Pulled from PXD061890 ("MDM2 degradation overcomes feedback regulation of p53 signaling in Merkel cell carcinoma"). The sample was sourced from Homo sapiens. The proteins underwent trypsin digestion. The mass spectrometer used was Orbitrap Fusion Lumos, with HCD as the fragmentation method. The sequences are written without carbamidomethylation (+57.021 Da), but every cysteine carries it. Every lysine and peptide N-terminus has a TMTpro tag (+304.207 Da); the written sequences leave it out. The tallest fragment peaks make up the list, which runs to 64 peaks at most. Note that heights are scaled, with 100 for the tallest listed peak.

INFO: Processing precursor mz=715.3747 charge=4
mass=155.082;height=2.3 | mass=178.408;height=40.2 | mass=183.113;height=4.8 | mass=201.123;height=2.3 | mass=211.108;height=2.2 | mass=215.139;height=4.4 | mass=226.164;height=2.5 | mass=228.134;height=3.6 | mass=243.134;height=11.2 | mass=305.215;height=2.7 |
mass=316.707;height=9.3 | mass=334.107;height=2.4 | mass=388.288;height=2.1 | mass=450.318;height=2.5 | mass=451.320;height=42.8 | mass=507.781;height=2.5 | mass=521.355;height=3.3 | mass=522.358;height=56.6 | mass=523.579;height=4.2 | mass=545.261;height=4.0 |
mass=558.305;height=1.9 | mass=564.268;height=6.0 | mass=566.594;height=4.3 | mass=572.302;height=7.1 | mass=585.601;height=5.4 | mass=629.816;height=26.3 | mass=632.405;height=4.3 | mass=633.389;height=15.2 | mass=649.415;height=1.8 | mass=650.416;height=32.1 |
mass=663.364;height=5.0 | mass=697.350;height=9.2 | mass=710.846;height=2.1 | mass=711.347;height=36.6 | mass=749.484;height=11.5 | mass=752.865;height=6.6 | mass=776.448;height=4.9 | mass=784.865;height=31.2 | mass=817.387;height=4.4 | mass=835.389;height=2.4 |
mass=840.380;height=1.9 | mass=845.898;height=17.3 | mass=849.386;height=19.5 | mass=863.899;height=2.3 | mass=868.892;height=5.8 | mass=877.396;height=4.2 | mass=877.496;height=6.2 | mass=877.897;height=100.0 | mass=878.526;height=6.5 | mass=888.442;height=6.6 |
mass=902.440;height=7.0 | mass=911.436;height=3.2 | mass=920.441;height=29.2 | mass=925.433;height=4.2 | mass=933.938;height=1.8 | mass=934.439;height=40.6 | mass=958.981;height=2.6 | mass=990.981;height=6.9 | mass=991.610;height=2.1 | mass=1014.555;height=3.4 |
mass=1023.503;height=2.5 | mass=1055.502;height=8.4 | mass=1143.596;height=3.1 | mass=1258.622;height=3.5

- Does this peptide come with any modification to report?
  Yep: oxidation on M11.

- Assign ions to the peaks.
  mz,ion
451.320,y1 +K
226.164,y1 2+
522.358,y2 +A
650.416,y3 +Q
749.484,y4 +V
878.526,y5 +E
991.610,y6 +L
663.364,b4
776.448,b5 +L
877.496,b6 +T
1014.555,b7 +H
507.781,b7 2+
1143.596,b8 +E
572.302,b8 2+
1258.622,b9 +D
629.816,b9 2+
711.347,b10 2+ +Y
784.865,b11 2+ +M[Oxidation]
849.386,b12 2+ +E
877.897,b13 2+ +G
934.439,b14 2+ +I
990.981,b15 2+ +L
1055.502,b16 2+ +E
632.405,y3-H2O
633.389,y3-NH3
840.380,b12-H2O 2+
868.892,b13-H2O 2+
925.433,b14-H2O 2+
215.139,LT internal
228.134,VQ internal
243.134,EL internal
334.107,M[Oxidation]EG internal
305.215,tag ion

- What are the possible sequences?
  GATELTHEDYM[Oxidation]EGILEVQAK
Chance of being right: 0.99

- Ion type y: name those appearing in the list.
  y1, y2, y3, y4, y5 and y6.